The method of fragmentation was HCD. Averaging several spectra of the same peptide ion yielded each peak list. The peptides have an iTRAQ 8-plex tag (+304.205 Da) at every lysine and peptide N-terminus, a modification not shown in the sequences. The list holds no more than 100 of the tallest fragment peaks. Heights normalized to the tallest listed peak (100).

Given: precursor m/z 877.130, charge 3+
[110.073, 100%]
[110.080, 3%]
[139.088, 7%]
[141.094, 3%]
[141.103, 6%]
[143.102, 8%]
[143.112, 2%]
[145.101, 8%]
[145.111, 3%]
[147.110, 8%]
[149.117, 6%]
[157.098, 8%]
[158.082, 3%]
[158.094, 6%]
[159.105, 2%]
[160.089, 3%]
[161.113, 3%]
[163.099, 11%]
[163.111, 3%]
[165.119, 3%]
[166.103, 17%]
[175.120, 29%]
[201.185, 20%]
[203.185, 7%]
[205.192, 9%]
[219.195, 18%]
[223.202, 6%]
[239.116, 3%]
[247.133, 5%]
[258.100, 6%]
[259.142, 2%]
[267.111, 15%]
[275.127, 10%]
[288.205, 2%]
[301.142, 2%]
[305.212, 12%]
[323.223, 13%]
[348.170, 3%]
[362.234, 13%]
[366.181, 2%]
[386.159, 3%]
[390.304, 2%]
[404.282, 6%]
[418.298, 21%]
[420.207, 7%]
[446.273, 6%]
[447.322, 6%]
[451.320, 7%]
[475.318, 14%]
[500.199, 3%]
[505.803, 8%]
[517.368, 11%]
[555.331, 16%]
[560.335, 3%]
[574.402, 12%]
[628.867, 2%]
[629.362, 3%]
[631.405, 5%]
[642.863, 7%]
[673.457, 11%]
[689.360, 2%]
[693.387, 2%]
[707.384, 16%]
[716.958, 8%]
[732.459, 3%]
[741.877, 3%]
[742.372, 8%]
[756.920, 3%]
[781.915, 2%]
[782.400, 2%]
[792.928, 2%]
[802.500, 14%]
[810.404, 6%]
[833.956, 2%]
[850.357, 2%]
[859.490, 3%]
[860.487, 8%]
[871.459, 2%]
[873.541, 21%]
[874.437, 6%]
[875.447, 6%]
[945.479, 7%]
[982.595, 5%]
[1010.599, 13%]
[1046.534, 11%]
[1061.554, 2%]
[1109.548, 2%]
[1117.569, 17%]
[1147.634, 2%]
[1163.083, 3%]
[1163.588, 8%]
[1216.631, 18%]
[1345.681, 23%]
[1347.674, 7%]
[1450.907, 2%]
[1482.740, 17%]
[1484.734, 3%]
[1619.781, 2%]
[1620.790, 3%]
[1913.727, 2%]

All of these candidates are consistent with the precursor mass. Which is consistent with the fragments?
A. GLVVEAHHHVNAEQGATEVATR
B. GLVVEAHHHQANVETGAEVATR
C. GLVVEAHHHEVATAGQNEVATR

C (GLVVEAHHHEVATAGQNEVATR).

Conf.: 99%
Annotated peaks:
175.120	y1
446.273	y4
689.360	y6
874.437	y8
945.479	y9
1046.534	y10
1117.569	y11
1216.631	y12
1345.681	y13
1482.740	y14
741.877	y14(2+)
1619.781	y15
810.404	y15(2+)
362.234	b1
475.318	b2
673.457	b4
802.500	b5
873.541	b6
1010.599	b7
505.803	b7(2+)
642.863	b9(2+)
707.384	b10(2+)
756.920	b11(2+)
158.094	y1-NH3
259.142	y2-NH3
833.956	b13-H2O(2+)
447.322	a2
982.595	a7
871.459	precursor-NH3(3+)
239.116	int HE-CO
247.133	int HH-CO
267.111	int HE
275.127	int HH
348.170	int HEV-H2O
366.181	int HEV
110.073	Imm-H
305.212	intact tag
875.447	y8 13C
1620.790	y15 13C